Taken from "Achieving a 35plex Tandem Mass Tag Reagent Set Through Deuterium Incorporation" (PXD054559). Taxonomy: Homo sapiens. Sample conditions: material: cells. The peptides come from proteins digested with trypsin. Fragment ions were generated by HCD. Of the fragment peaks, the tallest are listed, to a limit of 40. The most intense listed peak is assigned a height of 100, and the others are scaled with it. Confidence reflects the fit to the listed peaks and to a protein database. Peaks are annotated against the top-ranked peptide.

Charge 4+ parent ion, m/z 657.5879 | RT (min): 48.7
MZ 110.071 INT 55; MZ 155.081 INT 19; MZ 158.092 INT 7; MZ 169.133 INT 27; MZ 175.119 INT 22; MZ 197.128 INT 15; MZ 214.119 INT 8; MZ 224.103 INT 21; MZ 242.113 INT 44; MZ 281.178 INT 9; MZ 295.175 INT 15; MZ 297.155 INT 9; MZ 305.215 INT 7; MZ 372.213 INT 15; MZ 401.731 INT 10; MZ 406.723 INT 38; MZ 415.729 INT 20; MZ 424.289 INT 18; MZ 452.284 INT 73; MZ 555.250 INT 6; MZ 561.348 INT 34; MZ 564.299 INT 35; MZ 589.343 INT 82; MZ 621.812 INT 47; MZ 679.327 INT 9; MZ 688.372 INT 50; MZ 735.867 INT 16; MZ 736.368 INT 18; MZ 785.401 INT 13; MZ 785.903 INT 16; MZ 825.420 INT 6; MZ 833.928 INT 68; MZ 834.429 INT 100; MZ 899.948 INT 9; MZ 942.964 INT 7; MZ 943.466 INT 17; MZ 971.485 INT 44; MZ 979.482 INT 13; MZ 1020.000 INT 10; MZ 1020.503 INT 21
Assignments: y1 +R 175.119; y8 688.372; y11 +PAD 971.485; y12(2+) +R 564.299; y13(2+) +D 621.812; y14(2+) +D 679.327; y15(2+) +I 735.867; y16(2+) +V 785.401; y17(2+) +P 833.928; y19(2+) +SM 942.964; y21(2+) +PG 1020.000; b1 +(tmtpro)-F 452.284; b2 +H 589.343; b2(2+) 295.175; b4(2+) +PG 372.213; b5(2+) +S 415.729; y1-NH3 158.092; y17-NH3(2+) 825.420; b5-H2O(2+) 406.723; a1 424.289; a2 561.348; internal PG 155.081; internal PV-CO 169.133; internal PV 197.128; internal PGS-H2O 224.103; internal PGS 242.113; immonium H 110.071; tag ion 305.215; y15(2+) iso1 736.368; y16(2+) iso1 785.903; y17(2+) iso1 834.429; y21(2+) iso1 1020.503
Top hit: (tmtpro)-FHPGSMPVIDDRPADAGSGAGLR
Probability: 0.99
Elemental formula: C107[13C]7H180N32[15N]2O35S | Calculated monoisotopic mass: 2626.3247 Da | Precursor mass error: -0.8 ppm | Explained intensity: 92% | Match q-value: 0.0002 | Source protein: Msx2-interacting protein (SPEN, Q96T58) | Neutral mass: 2626.322 Da